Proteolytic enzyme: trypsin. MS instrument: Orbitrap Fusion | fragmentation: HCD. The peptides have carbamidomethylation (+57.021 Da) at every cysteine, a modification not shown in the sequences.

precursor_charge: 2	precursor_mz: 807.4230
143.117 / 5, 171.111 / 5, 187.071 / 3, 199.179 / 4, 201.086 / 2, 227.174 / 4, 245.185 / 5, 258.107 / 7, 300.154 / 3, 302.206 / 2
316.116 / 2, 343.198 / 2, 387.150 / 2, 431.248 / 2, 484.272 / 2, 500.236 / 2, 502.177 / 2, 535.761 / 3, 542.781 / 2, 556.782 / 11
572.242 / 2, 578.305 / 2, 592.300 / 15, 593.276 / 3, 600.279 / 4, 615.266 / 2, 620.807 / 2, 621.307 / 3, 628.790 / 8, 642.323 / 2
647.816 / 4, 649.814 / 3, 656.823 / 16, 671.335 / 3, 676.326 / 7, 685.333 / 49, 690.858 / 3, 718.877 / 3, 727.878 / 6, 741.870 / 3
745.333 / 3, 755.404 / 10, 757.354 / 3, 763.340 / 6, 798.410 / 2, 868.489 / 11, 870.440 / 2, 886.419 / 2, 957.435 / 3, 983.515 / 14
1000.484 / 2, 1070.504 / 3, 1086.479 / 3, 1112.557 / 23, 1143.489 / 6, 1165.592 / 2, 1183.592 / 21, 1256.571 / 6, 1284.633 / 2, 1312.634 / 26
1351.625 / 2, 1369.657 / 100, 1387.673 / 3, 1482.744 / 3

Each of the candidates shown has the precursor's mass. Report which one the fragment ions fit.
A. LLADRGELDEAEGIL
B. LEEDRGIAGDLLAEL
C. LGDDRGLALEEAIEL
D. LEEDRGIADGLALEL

LLADRGELDEAEGIL, option A. Matched b and y ions stand at 18 for A, 2 for B, 5 for C and 4 for D.

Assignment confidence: 0.99
Fragment assignments: 143.117 (int GI-28); 171.111 (int GI); 187.071 (int AD); 199.179 (a2); 201.086 (int EA); 227.174 (b2); 245.185 (y2); 258.107 (int AEG); 300.154 (int LAD); 302.206 (y3); 316.116 (int DEA); 387.150 (int EAEG); 431.248 (y4); 484.272 (y5-18); 556.782 (b10(2+)); 592.300 (b11(2+)); 647.816 (b12-18(2+)); 649.814 (y12-18(2+)); 656.823 (b12(2+)); 676.326 (b13-18(2+)); 685.333 (b13(2+)); 741.870 (b14(2+)); 755.404 (b7); 798.410 (prec-18(2+)); 868.489 (b8); 983.515 (b9); 1112.557 (b10); 1165.592 (b11-18); 1183.592 (b11); 1284.633 (a12); 1312.634 (b12); 1369.657 (b13); 1387.673 (y13); 1482.744 (b14)